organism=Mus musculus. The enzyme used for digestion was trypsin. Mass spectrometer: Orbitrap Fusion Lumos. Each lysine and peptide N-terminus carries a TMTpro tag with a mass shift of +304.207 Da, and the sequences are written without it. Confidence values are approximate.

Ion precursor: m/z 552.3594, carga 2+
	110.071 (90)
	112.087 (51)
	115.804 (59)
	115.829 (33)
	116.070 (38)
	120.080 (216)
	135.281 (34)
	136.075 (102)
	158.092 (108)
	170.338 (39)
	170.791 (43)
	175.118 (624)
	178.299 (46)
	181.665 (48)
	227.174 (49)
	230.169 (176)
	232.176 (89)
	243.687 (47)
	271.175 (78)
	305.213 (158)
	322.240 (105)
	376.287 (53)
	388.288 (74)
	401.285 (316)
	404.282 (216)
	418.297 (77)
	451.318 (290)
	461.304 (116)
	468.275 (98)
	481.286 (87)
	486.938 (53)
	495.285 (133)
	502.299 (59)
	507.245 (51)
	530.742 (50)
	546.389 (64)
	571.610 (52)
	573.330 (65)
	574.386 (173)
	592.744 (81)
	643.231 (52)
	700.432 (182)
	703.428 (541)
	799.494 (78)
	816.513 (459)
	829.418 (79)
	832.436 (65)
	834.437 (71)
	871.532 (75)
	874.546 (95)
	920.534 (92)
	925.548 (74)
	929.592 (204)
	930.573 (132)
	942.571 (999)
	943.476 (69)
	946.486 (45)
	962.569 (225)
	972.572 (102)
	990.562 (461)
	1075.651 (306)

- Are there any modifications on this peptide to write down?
  The answer is no.

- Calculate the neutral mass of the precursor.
  First m/z − 1.00728, then × 2: 1102.704 Da.

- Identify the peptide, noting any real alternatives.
  VGLELLR
Conf.: 95%

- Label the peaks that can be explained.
  175.12 is y1, 703.43 is b4, 816.51 is b5, 401.29 is y3, 404.28 is b1, 929.59 is b6, 700.43 is y6, 574.39 is b3, 305.21 is whole tag, 461.30 is b2, 158.09 is y1-17, 271.18 is y2-17, 546.39 is a3, 376.29 is a1, 112.09 is Imm-R-17

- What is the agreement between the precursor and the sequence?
  Theory gives m/z 552.3590; the error is then +0.7 ppm.

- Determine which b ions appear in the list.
  b1, b2, b3, b4, b5 and b6.

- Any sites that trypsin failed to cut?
  No site was missed.

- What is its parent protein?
  Stabilin-1 (Stab1, Q8R4Y4), residues 1586 to 1592.